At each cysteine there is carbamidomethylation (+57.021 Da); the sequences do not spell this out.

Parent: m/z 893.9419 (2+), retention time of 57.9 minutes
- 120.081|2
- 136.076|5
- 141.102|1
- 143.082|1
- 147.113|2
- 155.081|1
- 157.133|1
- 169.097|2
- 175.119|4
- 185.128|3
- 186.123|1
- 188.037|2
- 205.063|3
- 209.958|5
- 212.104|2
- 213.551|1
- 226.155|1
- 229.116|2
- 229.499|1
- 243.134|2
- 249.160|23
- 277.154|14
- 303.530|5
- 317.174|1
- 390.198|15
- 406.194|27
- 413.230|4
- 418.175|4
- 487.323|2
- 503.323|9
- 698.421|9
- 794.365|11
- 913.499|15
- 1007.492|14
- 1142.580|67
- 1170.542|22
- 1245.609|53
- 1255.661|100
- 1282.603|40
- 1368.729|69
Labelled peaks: y1 +K at 147.113, y5 at 503.323, y12 at 1282.603, b2 +YI at 277.154, b3 +E at 406.194, a2 at 249.160, imm. F at 120.081, imm. Y at 136.076
Proposed peptide: YIEVFESTEADLATAK [strong, 90%]
Mods: none
Molecular formula: C80H123N17O29
Calculated monoisotopic mass: 1785.8673 Da
Matched intensity: 22%
Cleavages seen: 5 of 15
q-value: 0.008
Species: Chlamydomonas reinhardtii
Measured neutral mass: 1785.869 Da
Order not fixed by the main ion series: Y1-I2, F5-D11, L12-A15
Likely co-fragmented peptide: GM(+15.99)NVLLNDTNPLALER/2 at m/z 893.46, with y1 at 175.119, b2 at 205.063, b4 at 418.175, y6 at 698.421, y10 at 1142.580, y11 at 1255.661

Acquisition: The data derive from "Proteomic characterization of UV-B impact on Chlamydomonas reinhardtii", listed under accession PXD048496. The sample was taken from Chlamydomonas reinhardtii. Conditions of this sample: material: cells, membrane-enriched pellet; treatment: control (UV-B blocked); time: 16 h; medium: High Salt Medium. For digestion, trypsin was used. Note that the instrument was Q Exactive HF.